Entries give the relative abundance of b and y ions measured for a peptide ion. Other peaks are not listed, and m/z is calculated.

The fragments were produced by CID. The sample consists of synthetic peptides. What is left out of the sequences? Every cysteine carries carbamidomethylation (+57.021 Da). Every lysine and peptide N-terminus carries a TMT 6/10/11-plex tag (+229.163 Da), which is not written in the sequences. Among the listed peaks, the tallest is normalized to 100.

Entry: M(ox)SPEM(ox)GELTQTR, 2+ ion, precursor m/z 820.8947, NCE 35
1. 276.167 , 8 (y(2))
2. 377.206 , 42 (b(1))
3. 404.225 , 17 (y(3))
4. 464.238 , 39 (b(2))
5. 476.232 , 2 (y(8)(2+))
6. 505.273 , 20 (y(4))
7. 589.280 , 5 (y(10)(2+))
8. 618.357 , 100 (y(5))
9. 690.333 , 61 (b(4))
10. 747.400 , 9 (y(6))
11. 804.421 , 28 (y(7))
12. 837.368 , 6 (b(5))
13. 894.390 , 5 (b(6))
14. 951.456 , 50 (y(8))
15. 1023.432 , 66 (b(7))
16. 1080.499 , 3 (y(9))
17. 1136.516 , 27 (b(8))
18. 1177.552 , 81 (y(10))
19. 1237.564 , 19 (b(9))
20. 1264.584 , 66 (y(11))
21. 1365.623 , 14 (b(10))
22. 1466.670 , 14 (b(11))

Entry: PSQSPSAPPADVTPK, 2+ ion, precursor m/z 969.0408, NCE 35
1. 376.276 , 14 (y(1))
2. 414.255 , 5 (b(2))
3. 473.328 , 95 (y(2))
4. 527.311 , 2 (y(8)(2+))
5. 542.314 , 19 (b(3))
6. 562.829 , 3 (y(9)(2+))
7. 574.376 , 14 (y(3))
8. 629.346 , 38 (b(4))
9. 673.445 , 46 (y(4))
10. 726.398 , 1 (b(5))
11. 788.472 , 7 (y(5))
12. 813.430 , 23 (b(6))
13. 859.509 , 3 (y(6))
14. 884.468 , 100 (b(7))
15. 956.561 , 3 (y(7))
16. 981.520 , 3 (b(8))
17. 1053.614 , 87 (y(8))
18. 1124.651 , 8 (y(9))
19. 1149.610 , 6 (b(10))
20. 1211.683 , 4 (y(10))
21. 1264.637 , 60 (b(11))
22. 1308.736 , 30 (y(11))
23. 1363.706 , 16 (b(12))
24. 1395.768 , 9 (y(12))
25. 1464.753 , 42 (b(13))
26. 1610.859 , 1 (y(14))

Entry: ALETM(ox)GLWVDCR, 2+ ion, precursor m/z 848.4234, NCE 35
1. 301.207 , 13 (b(1))
2. 335.150 , 100 (y(2))
3. 414.291 , 10 (b(2))
4. 450.177 , 7 (y(3))
5. 526.736 , 2 (y(8)(2+))
6. 543.334 , 26 (b(3))
7. 549.245 , 5 (y(4))
8. 577.260 , 2 (y(9)(2+))
9. 641.781 , 3 (y(10)(2+))
10. 644.382 , 11 (b(4))
11. 698.323 , 3 (y(11)(2+))
12. 735.324 , 14 (y(5))
13. 791.417 , 11 (b(5))
14. 905.430 , 14 (y(7))
15. 961.523 , 25 (b(7))
16. 1052.465 , 5 (y(8))
17. 1147.602 , 12 (b(8))
18. 1153.513 , 20 (y(9))
19. 1246.670 , 13 (b(9))
20. 1282.555 , 7 (y(10))
21. 1361.697 , 95 (b(10))
22. 1395.640 , 10 (y(11))
23. 1521.728 , 4 (b(11))

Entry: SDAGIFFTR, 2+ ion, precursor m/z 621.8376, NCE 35
1. 175.119 , 1 (y(1))
2. 276.167 , 2 (y(2))
3. 317.202 , 7 (b(1))
4. 406.227 , 8 (y(7)(2+))
5. 423.235 , 3 (y(3))
6. 432.229 , 78 (b(2))
7. 503.266 , 6 (b(3))
8. 560.288 , 15 (b(4))
9. 570.303 , 7 (y(4))
10. 673.372 , 47 (b(5))
11. 683.388 , 2 (y(5))
12. 740.409 , 11 (y(6))
13. 811.446 , 100 (y(7))
14. 820.440 , 49 (b(6))
15. 926.473 , 12 (y(8))
16. 967.509 , 22 (b(7))
17. 1068.556 , 12 (b(8))

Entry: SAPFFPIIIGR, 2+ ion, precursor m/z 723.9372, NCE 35
1. 232.140 , 1 (y(2))
2. 317.202 , 21 (b(1))
3. 345.224 , 2 (y(3))
4. 388.239 , 24 (b(2))
5. 458.309 , 2 (y(4))
6. 485.292 , 1 (b(3))
7. 571.393 , 1 (y(5))
8. 632.361 , 11 (b(4))
9. 668.445 , 17 (y(6))
10. 779.429 , 34 (b(5))
11. 815.514 , 8 (y(7))
12. 876.482 , 2 (b(6))
13. 962.582 , 6 (y(8))
14. 989.566 , 16 (b(7))
15. 1059.635 , 100 (y(9))
16. 1102.650 , 13 (b(8))
17. 1130.672 , 20 (y(10))
18. 1215.734 , 5 (b(9))
19. 1272.755 , 6 (b(10))

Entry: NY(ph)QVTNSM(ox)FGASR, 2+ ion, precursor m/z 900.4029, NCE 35
1. 262.151 , 3 (y(2))
2. 333.188 , 6 (y(3))
3. 344.213 , 18 (b(1))
4. 386.176 , 1 (y(7)(2+))
5. 390.210 , 25 (y(4))
6. 443.198 , 1 (y(8)(2+))
7. 493.722 , 2 (y(9)(2+))
8. 537.278 , 39 (y(5))
9. 543.256 , 2 (y(10)(2+))
10. 587.243 , 25 (b(2))
11. 607.285 , 4 (y(11)(2+))
12. 684.313 , 15 (y(6))
13. 715.301 , 42 (b(3))
14. 728.800 , 6 (y(12)(2+))
15. 771.345 , 44 (y(7))
16. 814.370 , 100 (b(4))
17. 885.388 , 30 (y(8))
18. 915.417 , 17 (b(5))
19. 986.436 , 50 (y(9))
20. 1029.460 , 62 (b(6))
21. 1085.504 , 17 (y(10))
22. 1116.492 , 16 (b(7))
23. 1213.563 , 22 (y(11))
24. 1263.528 , 12 (b(8))
25. 1410.596 , 16 (b(9))
26. 1456.593 , 13 (y(12))
27. 1467.618 , 7 (b(10))
28. 1538.655 , 9 (b(11))
29. 1625.687 , 10 (b(12))

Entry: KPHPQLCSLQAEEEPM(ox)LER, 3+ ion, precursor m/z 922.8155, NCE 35
1. 411.274 , 19 (b(3)(2+))
2. 523.829 , 44 (b(5)(2+))
3. 580.371 , 25 (b(6)(2+))
4. 587.428 , 50 (b(1))
5. 660.387 , 19 (b(7)(2+))
6. 661.334 , 44 (y(5))
7. 703.903 , 19 (b(8)(2+))
8. 760.445 , 19 (b(9)(2+))
9. 790.376 , 19 (y(6))
10. 821.540 , 75 (b(3))
11. 824.474 , 62 (b(10)(2+))
12. 859.992 , 50 (b(11)(2+))
13. 860.898 , 12 (y(14)(2+))
14. 973.453 , 31 (y(16)(2+))
15. 989.035 , 50 (b(13)(2+))
16. 1048.462 , 19 (y(8))
17. 1053.556 , 100 (b(14)(2+))
18. 1090.509 , 12 (y(18)(2+))
19. 1119.499 , 31 (y(9))
20. 1247.557 , 19 (y(10))
21. 1296.664 , 12 (b(18)(2+))
22. 1447.673 , 12 (y(12))
23. 1607.704 , 6 (y(13))